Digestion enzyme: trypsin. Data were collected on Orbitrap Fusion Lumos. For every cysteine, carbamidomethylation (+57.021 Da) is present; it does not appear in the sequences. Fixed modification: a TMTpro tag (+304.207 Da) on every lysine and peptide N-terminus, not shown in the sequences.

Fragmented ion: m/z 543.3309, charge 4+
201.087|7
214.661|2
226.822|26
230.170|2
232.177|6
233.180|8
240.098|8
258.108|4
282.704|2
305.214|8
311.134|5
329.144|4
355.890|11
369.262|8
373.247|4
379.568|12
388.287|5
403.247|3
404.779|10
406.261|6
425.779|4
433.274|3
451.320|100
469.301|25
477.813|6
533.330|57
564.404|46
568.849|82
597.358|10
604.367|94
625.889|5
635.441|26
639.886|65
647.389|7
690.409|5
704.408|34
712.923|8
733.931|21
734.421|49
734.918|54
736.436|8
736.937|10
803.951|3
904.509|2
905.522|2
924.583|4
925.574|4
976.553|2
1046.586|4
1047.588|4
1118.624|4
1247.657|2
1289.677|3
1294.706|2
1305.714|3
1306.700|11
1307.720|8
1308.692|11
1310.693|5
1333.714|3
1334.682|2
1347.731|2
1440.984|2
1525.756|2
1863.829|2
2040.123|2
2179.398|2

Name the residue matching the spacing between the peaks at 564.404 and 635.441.
Peak-to-peak difference 71.037; matches alanine (A), residue mass 71.037.

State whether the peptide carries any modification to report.
No, there is none to report.

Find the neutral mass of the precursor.
M = (m/z − 1.00728) × 4 = 2169.294 Da.

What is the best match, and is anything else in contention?
KAEQAAAEQALK [99%]

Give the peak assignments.
201.09 is internal AE, 240.10 is internal EQ-H2O, 258.11 is internal EQ, 282.70 is y(2) 2+, 305.21 is whole tag, 311.13 is internal AEQ-H2O, 329.14 is internal AEQ, 369.26 is b(1) 2+, 404.78 is b(2) 2+, 451.32 is y(1), 469.30 is b(3) 2+, 533.33 is b(4) 2+, 564.40 is y(2), 568.85 is b(5) 2+, 604.37 is b(6) 2+, 635.44 is y(3), 639.89 is b(7) 2+, 704.41 is b(8) 2+, 803.95 is b(10) 2+

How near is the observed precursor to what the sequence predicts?
The m/z calculates to 543.3308, so the error is +0.3 ppm.

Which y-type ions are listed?
y1, y2 and y3.